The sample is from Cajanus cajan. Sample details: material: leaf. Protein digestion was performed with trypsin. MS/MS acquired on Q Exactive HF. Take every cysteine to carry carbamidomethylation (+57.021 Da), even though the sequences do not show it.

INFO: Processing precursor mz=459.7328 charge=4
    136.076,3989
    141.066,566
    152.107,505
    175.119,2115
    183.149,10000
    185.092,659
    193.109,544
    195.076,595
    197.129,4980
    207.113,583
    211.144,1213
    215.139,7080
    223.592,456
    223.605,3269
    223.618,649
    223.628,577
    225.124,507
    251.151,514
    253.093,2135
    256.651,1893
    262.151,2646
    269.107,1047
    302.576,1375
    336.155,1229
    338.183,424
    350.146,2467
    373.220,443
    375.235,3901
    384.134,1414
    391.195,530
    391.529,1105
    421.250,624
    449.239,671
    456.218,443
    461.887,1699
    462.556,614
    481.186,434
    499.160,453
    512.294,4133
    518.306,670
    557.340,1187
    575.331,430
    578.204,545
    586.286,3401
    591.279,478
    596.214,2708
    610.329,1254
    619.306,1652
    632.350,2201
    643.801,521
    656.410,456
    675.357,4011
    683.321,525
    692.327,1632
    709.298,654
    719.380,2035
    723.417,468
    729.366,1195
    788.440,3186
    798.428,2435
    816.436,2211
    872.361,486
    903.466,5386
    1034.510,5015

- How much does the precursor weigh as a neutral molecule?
  1834.902 Da, found by subtracting 1.00728 from the m/z and multiplying the difference by 4.

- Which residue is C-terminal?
  Arginine [R].

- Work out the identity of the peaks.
  183.149 int LP-CO; 215.139 a2+; 903.466 y7+; 1034.510 y8+; 512.294 y4+; 675.357 y5+; 136.076 Y immonium; 375.235 y3+; 586.286 y9++; 788.440 y6+; 596.214 int PDHMD; 262.151 y2+; 350.146 int PDH; 253.093 int DH; 175.119 y1+; 256.651 y4++; 461.887 y11+++; 692.327 y11++; 384.134 int DHM; 211.144 int LP; 269.107 int HM; 709.298 int PDHMDI; 391.195 y9+++; 683.321 y11-H2O++; 643.801 y10++; 251.151 int HL; 225.124 b2-H2O+; 499.160 int DHMD; 481.186 int PDHM; 338.183 y5++

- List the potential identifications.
  ELPIPDHMDIYHLSR
Chance of being right: 99%

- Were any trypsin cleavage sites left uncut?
  Count: 0.

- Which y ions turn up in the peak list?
  y1, y2, y3, y4, y5, y6, y7, y8, y9, y10 and y11.